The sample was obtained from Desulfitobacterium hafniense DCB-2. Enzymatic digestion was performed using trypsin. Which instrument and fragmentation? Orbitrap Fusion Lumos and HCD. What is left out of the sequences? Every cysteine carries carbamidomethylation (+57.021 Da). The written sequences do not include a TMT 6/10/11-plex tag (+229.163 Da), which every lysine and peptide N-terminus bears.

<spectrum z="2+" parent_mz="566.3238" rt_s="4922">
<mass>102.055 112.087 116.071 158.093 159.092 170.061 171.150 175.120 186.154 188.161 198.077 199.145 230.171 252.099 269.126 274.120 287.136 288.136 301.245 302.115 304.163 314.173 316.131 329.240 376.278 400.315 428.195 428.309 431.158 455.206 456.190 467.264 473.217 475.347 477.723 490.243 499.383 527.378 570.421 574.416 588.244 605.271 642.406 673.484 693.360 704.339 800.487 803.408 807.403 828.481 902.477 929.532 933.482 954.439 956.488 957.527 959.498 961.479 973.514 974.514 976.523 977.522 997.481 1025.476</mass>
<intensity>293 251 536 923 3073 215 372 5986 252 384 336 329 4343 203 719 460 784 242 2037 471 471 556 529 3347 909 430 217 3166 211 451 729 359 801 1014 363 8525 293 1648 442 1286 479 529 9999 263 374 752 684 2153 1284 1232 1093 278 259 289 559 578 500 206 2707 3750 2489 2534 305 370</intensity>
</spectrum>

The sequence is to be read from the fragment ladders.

Precursor m/z 566.3238, charge 2+, neutral mass 1130.633 Da.

y ions read from the C-terminal end; the starting point is water plus a proton (19.018):
y1 175.120: +156.102 = R
y2 304.163: +129.043 = E
y3 490.243: +186.080 = W
y4 605.271: +115.028 = D
y5 704.339: +99.068 = V
y6 803.408: +99.069 = V
Gap between the last y ion and the whole peptide (MH+): 328.23 = V with the terminal +229.16

b series, read from the N-terminus, starting from a proton (1.007):
b1 329.240: +328.233 = V with the terminal +229.16
b2 428.309: +99.069 = V
b3 527.378: +99.069 = V
b4 642.406: +115.028 = D
b5 828.481: +186.075 = W
b6 957.527: +129.046 = E
Final b -> MH+ less water: 156.10 = R

The matching peptide is VVVDWER; 1130.629 Da is its calculated mass.

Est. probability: 99%
Fragment ions:
y1 175.120
y2 304.163
y3 490.243
y4 605.271
y5 704.339
y6 803.408
b1 329.240
b2 428.309
b3 527.378
b4 642.406
b5 828.481
b6 957.527
y1-NH3 158.093
y2-NH3 287.136
y3-NH3 473.217
y4-NH3 588.244
a1 301.245
a2 400.315
a3 499.383
a5 800.487
a6 929.532
internal VV-CO 171.150
internal VV 199.145
internal DW-CO 274.120
internal WE-CO 288.136
internal DW 302.115
internal VVD 314.173
internal WE 316.131
internal DWE 431.158
imm. E 102.055
imm. R-NH3 112.087
imm. W 159.092
cleaved tag 230.171